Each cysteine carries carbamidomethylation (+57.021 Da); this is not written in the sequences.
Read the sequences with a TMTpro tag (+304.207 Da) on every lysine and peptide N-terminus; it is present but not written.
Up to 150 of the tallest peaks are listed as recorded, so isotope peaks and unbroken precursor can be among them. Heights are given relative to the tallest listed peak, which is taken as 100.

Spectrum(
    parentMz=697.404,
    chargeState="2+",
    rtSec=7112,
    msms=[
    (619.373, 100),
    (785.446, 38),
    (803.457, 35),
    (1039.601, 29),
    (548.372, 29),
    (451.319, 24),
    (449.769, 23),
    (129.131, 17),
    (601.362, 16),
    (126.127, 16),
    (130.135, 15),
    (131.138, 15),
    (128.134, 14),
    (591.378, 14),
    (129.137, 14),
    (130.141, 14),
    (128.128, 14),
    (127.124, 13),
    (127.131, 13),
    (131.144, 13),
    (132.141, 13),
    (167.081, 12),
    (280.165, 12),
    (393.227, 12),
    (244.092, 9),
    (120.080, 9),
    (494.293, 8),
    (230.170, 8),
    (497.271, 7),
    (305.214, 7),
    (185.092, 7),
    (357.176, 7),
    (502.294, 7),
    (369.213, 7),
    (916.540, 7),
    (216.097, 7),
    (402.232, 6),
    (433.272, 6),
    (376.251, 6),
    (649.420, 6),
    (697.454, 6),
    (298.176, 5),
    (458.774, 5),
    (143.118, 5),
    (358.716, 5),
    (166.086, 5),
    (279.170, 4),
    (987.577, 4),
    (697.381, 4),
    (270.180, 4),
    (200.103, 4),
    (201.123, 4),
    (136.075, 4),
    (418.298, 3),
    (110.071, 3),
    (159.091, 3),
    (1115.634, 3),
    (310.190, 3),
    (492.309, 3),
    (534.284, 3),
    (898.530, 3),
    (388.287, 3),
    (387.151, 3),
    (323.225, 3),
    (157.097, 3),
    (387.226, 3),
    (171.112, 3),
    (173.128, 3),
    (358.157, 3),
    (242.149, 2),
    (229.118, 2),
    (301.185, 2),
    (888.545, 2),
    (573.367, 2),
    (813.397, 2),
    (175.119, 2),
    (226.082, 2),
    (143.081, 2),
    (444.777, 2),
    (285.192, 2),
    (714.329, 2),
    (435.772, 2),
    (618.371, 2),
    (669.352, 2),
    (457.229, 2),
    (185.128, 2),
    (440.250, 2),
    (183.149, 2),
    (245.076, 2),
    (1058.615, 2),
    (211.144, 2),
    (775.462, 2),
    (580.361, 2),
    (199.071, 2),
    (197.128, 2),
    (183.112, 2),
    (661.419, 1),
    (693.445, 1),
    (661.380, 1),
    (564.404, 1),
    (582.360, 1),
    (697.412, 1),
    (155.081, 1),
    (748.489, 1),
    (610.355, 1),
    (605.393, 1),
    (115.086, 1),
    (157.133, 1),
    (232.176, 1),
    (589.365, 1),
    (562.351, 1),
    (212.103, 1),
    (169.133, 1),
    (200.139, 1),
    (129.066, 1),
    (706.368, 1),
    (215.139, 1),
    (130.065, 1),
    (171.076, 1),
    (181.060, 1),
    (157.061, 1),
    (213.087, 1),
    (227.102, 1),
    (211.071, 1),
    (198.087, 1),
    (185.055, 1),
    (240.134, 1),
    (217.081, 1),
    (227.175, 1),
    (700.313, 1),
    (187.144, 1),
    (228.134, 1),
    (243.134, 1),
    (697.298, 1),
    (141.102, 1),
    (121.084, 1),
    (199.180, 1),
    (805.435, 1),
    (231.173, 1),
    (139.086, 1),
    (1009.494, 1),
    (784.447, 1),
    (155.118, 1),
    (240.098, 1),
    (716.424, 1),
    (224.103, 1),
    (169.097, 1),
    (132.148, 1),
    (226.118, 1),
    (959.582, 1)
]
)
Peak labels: 166.086 y1, 279.170 y2, 376.251 b1, 433.272 b2, 619.373 b4, 716.424 b5, 803.457 b6, 916.540 b7, 987.577 b8, 1058.615 b9, 1115.634 b10, 502.294 b3-18, 601.362 b4-18, 785.446 b6-18, 898.530 b7-18, 492.309 a3, 591.378 a4, 775.462 a6, 888.545 a7, 959.582 a8, 200.103 internal AAG, 242.149 internal AGL, 280.165 internal PSL-18, 298.176 internal PSL, 369.213 internal PSLA, 440.250 internal PSLAA, 497.271 internal PSLAAG, 120.080 imm F, 305.214 tag ion, 126.127 reporter ion, 127.124 reporter ion, 127.131 reporter ion, 128.128 reporter ion, 128.134 reporter ion, 129.131 reporter ion, 129.137 reporter ion, 130.135 reporter ion, 130.141 reporter ion, 131.138 reporter ion, 131.144 reporter ion, 132.141 reporter ion, 132.148 reporter ion, 121.084 imm F isotope
Sequence: AGSVPSLAAGLF (secure, 99%)
Monoisotopic mass: 1392.7938 Da | Share of listed intensity explained: 58% | Protein match: Transmembrane protein 14C (Tmem14c, Q9CQN6) | Residues: 33-44 | Neutral mass: 1392.793 Da | Cleavage: one end was not made by the enzyme

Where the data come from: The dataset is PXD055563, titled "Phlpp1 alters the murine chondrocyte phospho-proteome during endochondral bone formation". Taxon: Mus musculus. Digestion of the proteins employed trypsin. Acquisition instrument: Orbitrap Fusion Lumos.